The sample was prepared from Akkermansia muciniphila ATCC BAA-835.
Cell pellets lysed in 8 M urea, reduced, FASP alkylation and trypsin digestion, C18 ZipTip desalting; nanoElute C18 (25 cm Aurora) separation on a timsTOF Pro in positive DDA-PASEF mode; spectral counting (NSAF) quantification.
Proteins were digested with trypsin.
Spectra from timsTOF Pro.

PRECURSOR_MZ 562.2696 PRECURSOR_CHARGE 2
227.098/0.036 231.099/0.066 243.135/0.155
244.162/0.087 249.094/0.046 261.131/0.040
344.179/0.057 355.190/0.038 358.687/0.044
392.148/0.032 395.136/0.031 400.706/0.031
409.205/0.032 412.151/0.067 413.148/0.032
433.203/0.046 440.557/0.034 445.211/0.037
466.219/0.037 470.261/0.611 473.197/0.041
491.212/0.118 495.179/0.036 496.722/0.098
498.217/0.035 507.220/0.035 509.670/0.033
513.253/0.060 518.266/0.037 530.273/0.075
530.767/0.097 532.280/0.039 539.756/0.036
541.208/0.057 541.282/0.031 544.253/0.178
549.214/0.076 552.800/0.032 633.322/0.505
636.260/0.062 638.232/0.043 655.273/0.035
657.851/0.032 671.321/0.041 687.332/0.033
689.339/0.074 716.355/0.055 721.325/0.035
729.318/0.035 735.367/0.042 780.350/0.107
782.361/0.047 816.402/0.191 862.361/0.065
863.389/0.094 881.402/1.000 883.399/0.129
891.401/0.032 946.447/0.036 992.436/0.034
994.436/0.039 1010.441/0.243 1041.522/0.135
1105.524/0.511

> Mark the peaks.
244.162: y2+ +PK; 470.261: y4+ +PE; 633.322: y5+ +Y; 780.350: y6+ +M(ox); 881.402: y7+ +T; 1010.441: y8+ +E; 243.135: b2+ +LE; 344.179: b3+ +T; 491.212: b4+ +M(ox); 355.190: y3-H2O+; 716.355: y6-CH4SO+; 863.389: y7-H2O+; 946.447: y8-CH4SO+; 992.436: y8-H2O+; 496.722: y8-H2O++; 473.197: b4-H2O+; 636.260: b5-H2O+; 687.332: b6-CH4SO+; 862.361: b7-H2O+; 412.151: int. TM(ox)Y

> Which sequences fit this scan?
LETM(ox)YPEPK
Confidence: 99%

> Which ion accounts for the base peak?
m/z: 881.402 | Ion: y7+ | Description: the last 7 residues (TMYPEPK), charge 1+

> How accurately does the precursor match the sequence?
Calculation gives m/z 562.2706, hence an error of -1.8 ppm.

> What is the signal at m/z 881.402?
The peak at m/z 881.402 belongs to y7+, i.e. the last 7 residues (TMYPEPK), charge 1+.

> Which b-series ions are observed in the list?
b2, b3 and b4.